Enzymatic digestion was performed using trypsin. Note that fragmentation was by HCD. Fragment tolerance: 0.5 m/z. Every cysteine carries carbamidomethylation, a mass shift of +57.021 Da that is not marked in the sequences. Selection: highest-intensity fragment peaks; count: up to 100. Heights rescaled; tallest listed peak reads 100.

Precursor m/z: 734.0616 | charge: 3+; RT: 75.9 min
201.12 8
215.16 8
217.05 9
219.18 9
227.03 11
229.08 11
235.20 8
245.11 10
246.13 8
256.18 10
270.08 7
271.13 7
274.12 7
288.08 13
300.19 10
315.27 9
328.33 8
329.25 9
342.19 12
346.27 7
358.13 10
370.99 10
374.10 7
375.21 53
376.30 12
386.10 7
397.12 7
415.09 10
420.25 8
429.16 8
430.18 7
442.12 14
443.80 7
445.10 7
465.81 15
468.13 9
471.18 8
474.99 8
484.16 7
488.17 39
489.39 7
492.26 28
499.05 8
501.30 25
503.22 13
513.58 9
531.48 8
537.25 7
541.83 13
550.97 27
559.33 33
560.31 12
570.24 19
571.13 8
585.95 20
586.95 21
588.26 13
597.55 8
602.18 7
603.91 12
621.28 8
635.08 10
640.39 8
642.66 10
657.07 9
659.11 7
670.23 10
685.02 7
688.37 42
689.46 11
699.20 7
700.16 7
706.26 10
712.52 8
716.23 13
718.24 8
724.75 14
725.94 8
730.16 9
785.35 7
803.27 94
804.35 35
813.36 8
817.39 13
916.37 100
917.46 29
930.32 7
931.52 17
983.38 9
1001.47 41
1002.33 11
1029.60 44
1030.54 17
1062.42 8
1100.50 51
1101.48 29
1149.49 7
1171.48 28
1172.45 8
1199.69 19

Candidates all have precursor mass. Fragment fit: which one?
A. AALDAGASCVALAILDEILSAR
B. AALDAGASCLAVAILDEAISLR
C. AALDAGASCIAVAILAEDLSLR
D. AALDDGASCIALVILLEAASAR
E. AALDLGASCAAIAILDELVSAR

Result: B, AALDAGASCLAVAILDEAISLR.

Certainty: high, 99%
Fragment matches: 256.18 b(3), 288.08 y(2), 358.13 y(3)-NH3, 375.21 y(3), 376.30 y(3) isotope, 442.12 b(5), 488.17 y(4), 492.26 b(11)-H2O 2+, 501.30 b(11) 2+, 550.97 b(12) 2+ or y(10) 2+, 559.33 y(5), 560.31 y(5) isotope, 570.24 b(7), 571.13 b(7) isotope, 688.37 y(6), 689.46 y(6) isotope, 785.35 y(7)-H2O, 803.27 y(7), 804.35 y(7) isotope, 817.39 b(9), 916.37 y(8), 917.46 y(8) isotope, 930.32 b(10), 983.38 b(11)-H2O, 1001.47 b(11), 1002.33 b(11) isotope, 1029.60 y(9), 1030.54 y(9) isotope, 1100.50 b(12) or y(10), 1171.48 b(13), 1172.45 b(13) isotope, 1199.69 y(11)